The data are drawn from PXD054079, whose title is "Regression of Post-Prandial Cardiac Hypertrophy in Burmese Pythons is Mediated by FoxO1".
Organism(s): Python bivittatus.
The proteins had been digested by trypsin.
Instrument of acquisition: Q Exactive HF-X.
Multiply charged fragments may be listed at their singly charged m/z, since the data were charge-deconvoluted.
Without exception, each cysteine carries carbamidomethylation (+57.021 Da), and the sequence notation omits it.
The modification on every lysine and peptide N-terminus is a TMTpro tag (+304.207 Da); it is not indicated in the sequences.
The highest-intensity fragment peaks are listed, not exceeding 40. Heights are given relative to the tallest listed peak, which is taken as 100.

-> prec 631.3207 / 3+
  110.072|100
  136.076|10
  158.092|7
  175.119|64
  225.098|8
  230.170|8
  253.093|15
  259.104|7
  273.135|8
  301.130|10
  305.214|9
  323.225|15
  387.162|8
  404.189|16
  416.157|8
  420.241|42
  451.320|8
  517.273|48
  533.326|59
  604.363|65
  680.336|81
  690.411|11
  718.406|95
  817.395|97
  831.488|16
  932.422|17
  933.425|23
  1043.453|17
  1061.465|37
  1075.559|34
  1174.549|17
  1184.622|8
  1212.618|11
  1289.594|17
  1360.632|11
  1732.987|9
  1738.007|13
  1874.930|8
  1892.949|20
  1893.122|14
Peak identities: [(175.119, "y1 +R"), (404.189, "y3 +ND"), (517.273, "y4 +L"), (680.336, "y5 +Y"), (817.395, "y6 +H"), (932.422, "y7 +D"), (1061.465, "y8 +E"), (1174.549, "y9 +L"), (420.241, "b1 +D"), (533.326, "b2 +L"), (604.363, "b3 +A"), (718.406, "b4 +N"), (831.488, "b5 +L"), (1075.559, "b7 +ED"), (1212.618, "b8 +H"), (158.092, "y1-17"), (387.162, "y3-17"), (1043.453, "y8-18"), (690.411, "a4"), (1184.622, "a8"), (225.098, "int. DH-28"), (253.093, "int. DH"), (273.135, "int. HY-28"), (301.130, "int. HY"), (416.157, "int. DHY"), (110.072, "immonium H"), (136.076, "immonium Y"), (305.214, "intact tag")]
Candidate: DLANLEDHYLNDR
Certainty: secure, 99%
Monoisotopic mass: 1890.9396 Da; Error: +0.3 ppm; Protein: Fibulin-1 (FBLN1, A0A9F5IV33); Order not fixed by the main ion series: N11-D12